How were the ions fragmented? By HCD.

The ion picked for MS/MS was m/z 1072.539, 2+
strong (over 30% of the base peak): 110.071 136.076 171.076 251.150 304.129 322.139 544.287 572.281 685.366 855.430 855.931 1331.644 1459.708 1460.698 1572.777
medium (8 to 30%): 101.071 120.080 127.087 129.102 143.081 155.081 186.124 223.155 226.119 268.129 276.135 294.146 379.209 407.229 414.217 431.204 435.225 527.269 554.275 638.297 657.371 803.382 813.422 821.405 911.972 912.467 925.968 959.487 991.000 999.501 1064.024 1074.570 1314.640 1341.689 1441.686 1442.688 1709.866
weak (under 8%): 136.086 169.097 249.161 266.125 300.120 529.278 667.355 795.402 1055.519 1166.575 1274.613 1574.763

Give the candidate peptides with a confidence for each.
  ASYIHLQGSDLRPQFHQF [very strong, 99%]

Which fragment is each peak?
294.146 [y(2)], 431.204 [y(3)], 803.382 [y(6)], 959.487 [y(7)], 1274.613 [y(10)], 1331.644 [y(11)], 1459.708 [y(12)], 1572.777 [y(13)], 1709.866 [y(14)], 855.430 [y(14)++], 911.972 [y(15)++], 322.139 [b(3)], 435.225 [b(4)], 572.281 [b(5)], 685.366 [b(6)], 813.422 [b(7)], 1341.689 [b(12)], 925.968 [b(16)++], 276.135 [y(2)-H2O], 1441.686 [y(12)-H2O], 1442.688 [y(12)-NH3], 304.129 [b(3)-H2O], 554.275 [b(5)-H2O], 667.355 [b(6)-H2O], 407.229 [a(4)], 544.287 [a(5)], 657.371 [a(6)], 1064.024 [parent-NH3++], 223.155 [int(IH-CO)], 226.119 [int(PQ)], 251.150 [int(IH)], 266.125 [int(HQ)], 379.209 [int(HLQ)], 414.217 [int(YIH)], 101.071 [immonium Q], 110.071 [immonium H], 120.080 [immonium F], 136.076 [immonium Y], 855.931 [y(14)++ 13C], 912.467 [y(15)++ 13C]

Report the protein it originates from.
Serine/threonine-protein phosphatase 5 (PPP5C, P53041), residues 459 to 476.

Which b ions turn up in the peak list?
b3, b4, b5, b6, b7, b12 and b16.

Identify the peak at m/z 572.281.
Peak m/z 572.281 -> b(5): the first 5 residues (ASYIH), charge 1+.

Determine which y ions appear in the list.
y2, y3, y6, y7, y10, y11, y12, y13, y14 and y15.